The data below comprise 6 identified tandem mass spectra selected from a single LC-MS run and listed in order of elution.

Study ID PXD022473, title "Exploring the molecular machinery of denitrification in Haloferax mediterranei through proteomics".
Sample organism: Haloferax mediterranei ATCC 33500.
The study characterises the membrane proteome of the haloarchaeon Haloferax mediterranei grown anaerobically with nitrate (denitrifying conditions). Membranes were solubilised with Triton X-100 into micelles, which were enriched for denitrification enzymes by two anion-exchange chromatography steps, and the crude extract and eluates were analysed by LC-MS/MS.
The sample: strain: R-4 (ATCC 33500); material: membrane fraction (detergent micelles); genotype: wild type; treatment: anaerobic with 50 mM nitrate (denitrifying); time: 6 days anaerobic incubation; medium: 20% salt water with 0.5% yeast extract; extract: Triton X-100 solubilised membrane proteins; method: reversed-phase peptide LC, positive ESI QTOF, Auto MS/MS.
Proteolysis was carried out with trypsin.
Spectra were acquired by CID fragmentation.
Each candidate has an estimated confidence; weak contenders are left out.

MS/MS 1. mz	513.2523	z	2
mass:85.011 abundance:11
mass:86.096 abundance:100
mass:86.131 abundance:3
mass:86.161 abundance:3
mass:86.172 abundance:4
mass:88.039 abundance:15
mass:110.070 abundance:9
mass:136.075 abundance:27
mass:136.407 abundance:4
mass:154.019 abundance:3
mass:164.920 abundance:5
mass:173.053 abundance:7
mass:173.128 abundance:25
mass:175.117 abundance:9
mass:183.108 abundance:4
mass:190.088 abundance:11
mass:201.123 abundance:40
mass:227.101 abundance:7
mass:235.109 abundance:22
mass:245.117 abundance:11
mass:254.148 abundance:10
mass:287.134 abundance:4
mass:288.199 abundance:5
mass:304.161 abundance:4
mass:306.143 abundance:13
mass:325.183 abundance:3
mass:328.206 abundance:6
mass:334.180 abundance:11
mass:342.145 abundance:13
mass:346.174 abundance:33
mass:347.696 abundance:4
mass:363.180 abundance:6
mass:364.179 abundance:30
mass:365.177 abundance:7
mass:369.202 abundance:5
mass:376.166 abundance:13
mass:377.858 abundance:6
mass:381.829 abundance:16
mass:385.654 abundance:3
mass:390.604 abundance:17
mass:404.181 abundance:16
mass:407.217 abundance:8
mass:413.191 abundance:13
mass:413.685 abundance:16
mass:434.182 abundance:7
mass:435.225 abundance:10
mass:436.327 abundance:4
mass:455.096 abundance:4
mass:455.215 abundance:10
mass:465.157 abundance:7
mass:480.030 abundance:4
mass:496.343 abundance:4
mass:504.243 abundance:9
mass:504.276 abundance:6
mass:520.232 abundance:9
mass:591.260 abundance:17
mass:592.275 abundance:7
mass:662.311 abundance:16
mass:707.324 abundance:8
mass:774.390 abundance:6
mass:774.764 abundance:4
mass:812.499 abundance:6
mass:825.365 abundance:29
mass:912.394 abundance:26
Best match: ISYAASEER (0.90)
Mass error: +7.3 ppm
Bond coverage: 7 of 8
Neutral mass: 1024.490 Da
Interpreted peaks:
- y(1) +R, 175.117
- y(2) +E, 304.161
- y(4) +SE, 520.232
- y(6) +AA, 662.311
- y(7) +Y, 825.365
- y(7)²⁺, 413.191
- y(8) +S, 912.394
- b(2) +IS, 201.123
- b(4) +YA, 435.225
- y(2)-NH3, 287.134
- y(7)-H2O²⁺, 404.181
- b(3)-H2O, 346.174
- a(2), 173.128
- prec-H2O²⁺, 504.243
- internal-YA, 235.109
- internal-YAA, 306.143
- imm(L/I), 86.096
- imm(Y), 136.075

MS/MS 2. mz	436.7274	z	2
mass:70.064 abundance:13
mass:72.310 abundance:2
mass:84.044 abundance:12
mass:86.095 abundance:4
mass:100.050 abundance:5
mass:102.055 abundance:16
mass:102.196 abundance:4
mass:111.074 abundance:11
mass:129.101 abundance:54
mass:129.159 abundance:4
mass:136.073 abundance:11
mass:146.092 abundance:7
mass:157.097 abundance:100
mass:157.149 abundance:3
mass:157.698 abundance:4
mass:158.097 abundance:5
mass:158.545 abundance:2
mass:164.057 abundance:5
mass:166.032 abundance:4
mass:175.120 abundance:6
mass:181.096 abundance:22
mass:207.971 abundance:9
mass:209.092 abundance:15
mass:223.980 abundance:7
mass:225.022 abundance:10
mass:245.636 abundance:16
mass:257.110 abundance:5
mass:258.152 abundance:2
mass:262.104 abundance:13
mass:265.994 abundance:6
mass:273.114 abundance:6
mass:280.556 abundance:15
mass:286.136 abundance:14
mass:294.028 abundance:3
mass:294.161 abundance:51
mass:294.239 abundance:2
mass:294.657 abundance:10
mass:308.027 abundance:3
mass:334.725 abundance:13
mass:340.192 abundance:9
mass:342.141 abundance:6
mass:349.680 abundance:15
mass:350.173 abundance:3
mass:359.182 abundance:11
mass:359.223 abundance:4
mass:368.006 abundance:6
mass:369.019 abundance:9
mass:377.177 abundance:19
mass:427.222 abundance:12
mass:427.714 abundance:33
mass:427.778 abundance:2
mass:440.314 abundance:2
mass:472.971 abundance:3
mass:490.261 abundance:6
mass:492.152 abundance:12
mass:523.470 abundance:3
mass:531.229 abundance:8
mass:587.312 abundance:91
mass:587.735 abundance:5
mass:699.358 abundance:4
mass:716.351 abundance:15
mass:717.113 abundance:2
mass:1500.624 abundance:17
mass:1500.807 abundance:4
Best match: GVEPISDR (0.99)
Mass error: +0.3 ppm
Bond coverage: 5 of 7
Neutral mass: 871.440 Da
Interpreted peaks:
- y(1) +R, 175.120
- y(3) +SD, 377.177
- y(4) +I, 490.261
- y(4)²⁺, 245.636
- y(5) +P, 587.312
- y(5)²⁺, 294.161
- y(6) +E, 716.351
- b(2) +GV, 157.097
- b(3) +E, 286.136
- y(2)-NH3, 273.114
- y(6)-H2O²⁺, 349.680
- y(6)-NH3²⁺, 350.173
- a(2), 129.101
- prec-H2O²⁺, 427.714
- imm(P), 70.064
- imm(E-H2O), 84.044
- imm(L/I), 86.095
- imm(E), 102.055

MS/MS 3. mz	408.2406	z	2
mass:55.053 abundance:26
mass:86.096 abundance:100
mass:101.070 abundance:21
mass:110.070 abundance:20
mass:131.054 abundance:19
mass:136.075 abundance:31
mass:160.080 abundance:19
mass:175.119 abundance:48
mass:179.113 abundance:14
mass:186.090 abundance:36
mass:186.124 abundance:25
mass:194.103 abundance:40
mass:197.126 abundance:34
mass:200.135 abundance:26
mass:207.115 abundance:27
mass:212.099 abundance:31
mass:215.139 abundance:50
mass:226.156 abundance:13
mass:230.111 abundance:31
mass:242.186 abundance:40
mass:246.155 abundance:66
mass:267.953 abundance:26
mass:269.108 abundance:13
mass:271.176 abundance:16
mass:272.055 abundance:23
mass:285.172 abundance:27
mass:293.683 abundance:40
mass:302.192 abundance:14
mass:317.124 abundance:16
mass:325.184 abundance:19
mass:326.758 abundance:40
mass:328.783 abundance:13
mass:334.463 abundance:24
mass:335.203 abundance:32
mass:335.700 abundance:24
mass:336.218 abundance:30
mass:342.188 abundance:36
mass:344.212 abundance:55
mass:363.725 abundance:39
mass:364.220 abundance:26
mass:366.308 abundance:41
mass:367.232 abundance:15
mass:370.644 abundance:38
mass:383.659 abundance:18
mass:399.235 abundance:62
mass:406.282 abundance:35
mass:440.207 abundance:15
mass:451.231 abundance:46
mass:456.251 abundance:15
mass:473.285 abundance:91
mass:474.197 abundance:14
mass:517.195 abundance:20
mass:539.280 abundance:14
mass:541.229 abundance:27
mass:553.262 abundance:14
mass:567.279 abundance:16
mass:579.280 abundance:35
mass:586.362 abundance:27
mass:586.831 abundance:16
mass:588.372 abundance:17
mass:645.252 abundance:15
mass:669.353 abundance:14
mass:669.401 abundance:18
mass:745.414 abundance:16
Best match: AGTINLAR (0.98)
Mass error: +0.7 ppm
Bond coverage: 5 of 7
Neutral mass: 814.467 Da
Interpreted peaks:
- y(1) +R, 175.119
- y(2) +A, 246.155
- y(4) +NL, 473.285
- y(5) +I, 586.362
- y(5)²⁺, 293.683
- y(6)²⁺ +T, 344.212
- b(3) +AGT, 230.111
- y(4)-NH3, 456.251
- y(5)-NH3²⁺, 285.172
- y(6)-H2O, 669.401
- y(6)-H2O²⁺, 335.203
- y(6)-NH3²⁺, 335.700
- b(3)-H2O, 212.099
- b(4)-H2O, 325.184
- b(5)-NH3, 440.207
- a(2), 101.070
- prec-H2O²⁺, 399.235
- imm(L/I), 86.096

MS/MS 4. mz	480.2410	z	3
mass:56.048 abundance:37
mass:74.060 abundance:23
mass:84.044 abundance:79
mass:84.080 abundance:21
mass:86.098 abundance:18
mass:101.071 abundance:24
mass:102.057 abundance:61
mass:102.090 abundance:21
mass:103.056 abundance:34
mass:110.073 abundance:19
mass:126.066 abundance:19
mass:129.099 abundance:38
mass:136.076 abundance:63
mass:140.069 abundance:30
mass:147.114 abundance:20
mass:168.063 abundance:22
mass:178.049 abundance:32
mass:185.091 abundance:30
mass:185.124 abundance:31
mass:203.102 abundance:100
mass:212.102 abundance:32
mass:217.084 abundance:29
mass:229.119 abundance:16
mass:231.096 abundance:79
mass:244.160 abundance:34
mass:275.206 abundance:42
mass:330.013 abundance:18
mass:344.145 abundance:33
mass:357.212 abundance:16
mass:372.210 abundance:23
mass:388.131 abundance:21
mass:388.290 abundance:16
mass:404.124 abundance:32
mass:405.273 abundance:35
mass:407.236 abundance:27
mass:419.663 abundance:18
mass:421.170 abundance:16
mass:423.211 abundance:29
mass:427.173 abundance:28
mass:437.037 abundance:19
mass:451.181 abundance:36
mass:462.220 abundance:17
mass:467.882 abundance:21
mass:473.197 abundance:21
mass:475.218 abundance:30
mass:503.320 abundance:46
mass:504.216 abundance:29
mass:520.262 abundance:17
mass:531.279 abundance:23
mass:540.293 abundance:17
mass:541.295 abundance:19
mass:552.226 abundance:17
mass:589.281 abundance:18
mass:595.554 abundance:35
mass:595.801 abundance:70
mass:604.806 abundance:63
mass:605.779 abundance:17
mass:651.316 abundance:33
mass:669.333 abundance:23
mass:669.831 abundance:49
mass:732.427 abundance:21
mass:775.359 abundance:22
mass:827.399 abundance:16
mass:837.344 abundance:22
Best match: TEEGYQEVDIKK (0.99)
Mass error: +1.7 ppm
Bond coverage: 7 of 11
Neutral mass: 1437.701 Da
Interpreted peaks:
- y(1) +K, 147.114
- y(1)²⁺, 74.060
- y(2) +K, 275.206
- y(3) +I, 388.290
- y(4) +D, 503.320
- y(9)²⁺, 540.293
- y(10)²⁺ +E, 604.806
- y(11)²⁺ +E, 669.333
- b(2) +TE, 231.096
- y(6)-H2O²⁺, 357.212
- y(9)-H2O²⁺, 531.279
- y(10)-H2O²⁺, 595.801
- a(2), 203.102
- internal-EVD, 344.145
- internal-YQE, 421.170
- imm(E-H2O), 84.044
- imm(K-NH3), 84.080
- imm(L/I), 86.098
- imm(Q), 101.071
- imm(Y), 136.076

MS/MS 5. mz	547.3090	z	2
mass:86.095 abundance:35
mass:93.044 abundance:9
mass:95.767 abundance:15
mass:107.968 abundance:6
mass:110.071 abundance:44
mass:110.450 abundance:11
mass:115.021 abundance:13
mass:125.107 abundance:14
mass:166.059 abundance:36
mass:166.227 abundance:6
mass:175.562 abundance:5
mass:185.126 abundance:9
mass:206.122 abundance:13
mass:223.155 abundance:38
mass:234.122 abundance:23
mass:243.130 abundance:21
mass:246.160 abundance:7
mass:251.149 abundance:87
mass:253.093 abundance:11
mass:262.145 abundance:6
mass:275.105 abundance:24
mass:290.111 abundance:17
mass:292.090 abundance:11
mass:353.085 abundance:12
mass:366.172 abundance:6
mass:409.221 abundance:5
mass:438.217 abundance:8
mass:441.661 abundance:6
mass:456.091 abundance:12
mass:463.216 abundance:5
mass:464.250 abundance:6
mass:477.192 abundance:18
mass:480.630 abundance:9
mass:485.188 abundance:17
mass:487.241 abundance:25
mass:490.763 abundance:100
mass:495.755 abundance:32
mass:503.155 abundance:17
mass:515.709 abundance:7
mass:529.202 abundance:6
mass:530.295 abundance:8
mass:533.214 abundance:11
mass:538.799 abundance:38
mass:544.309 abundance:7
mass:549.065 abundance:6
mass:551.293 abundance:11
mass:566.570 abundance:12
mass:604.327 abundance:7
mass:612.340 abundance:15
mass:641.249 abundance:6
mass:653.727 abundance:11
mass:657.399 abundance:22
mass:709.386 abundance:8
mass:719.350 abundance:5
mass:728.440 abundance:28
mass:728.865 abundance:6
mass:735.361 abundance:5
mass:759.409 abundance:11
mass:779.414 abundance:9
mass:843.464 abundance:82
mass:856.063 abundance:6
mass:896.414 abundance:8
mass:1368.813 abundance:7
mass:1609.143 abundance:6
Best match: IHDAINAALR (0.90)
Mass error: -0.5 ppm
Bond coverage: 5 of 9
Neutral mass: 1092.603 Da
Interpreted peaks:
- y(5), 544.309
- y(6) +I, 657.399
- y(7) +A, 728.440
- y(8) +D, 843.464
- y(9)²⁺ +H, 490.763
- b(2) +IH, 251.149
- b(3) +D, 366.172
- a(2), 223.155
- prec-NH3²⁺, 538.799
- internal-AI, 185.126
- internal-HD, 253.093
- imm(L/I), 86.095
- imm(H), 110.071

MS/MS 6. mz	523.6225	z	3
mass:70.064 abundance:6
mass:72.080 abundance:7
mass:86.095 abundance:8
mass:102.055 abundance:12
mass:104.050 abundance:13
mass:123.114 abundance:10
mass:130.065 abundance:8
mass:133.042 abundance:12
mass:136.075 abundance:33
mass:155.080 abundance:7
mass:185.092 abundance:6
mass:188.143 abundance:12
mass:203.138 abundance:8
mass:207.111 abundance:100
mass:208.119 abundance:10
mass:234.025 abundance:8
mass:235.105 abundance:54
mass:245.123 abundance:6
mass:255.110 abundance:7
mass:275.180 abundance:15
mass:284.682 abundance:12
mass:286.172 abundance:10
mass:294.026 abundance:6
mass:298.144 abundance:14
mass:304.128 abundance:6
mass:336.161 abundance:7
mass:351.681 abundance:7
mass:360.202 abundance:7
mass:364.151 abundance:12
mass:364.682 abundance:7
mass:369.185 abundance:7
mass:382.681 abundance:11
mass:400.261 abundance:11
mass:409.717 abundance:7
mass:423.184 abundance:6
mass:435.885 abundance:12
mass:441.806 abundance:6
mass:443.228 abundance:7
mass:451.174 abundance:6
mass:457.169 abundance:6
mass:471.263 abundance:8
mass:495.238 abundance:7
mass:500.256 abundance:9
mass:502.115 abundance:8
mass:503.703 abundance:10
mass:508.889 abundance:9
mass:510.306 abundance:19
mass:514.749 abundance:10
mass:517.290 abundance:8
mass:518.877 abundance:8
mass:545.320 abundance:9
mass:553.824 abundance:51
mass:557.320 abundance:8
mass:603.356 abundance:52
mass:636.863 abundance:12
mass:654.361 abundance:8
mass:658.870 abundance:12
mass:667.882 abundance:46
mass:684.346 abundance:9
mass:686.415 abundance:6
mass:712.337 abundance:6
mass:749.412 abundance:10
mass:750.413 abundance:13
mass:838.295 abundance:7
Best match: AYEVSPLRPLGPNR (0.90)
Mass error: -0.9 ppm
Bond coverage: 6 of 13
Neutral mass: 1567.846 Da
Interpreted peaks:
- y(4), 443.228
- y(9)²⁺, 510.306
- y(10)²⁺ +S, 553.824
- y(11)²⁺ +V, 603.356
- y(12)²⁺ +E, 667.882
- y(13)²⁺ +Y, 749.412
- b(2) +AY, 235.105
- b(3) +E, 364.151
- y(3)-NH3, 369.185
- y(10)-NH3²⁺, 545.320
- y(12)-H2O²⁺, 658.870
- a(2), 207.111
- a(3), 336.161
- internal-GP, 155.080
- internal-SP, 185.092
- imm(P), 70.064
- imm(V), 72.080
- imm(L/I), 86.095
- imm(E), 102.055
- imm(Y), 136.075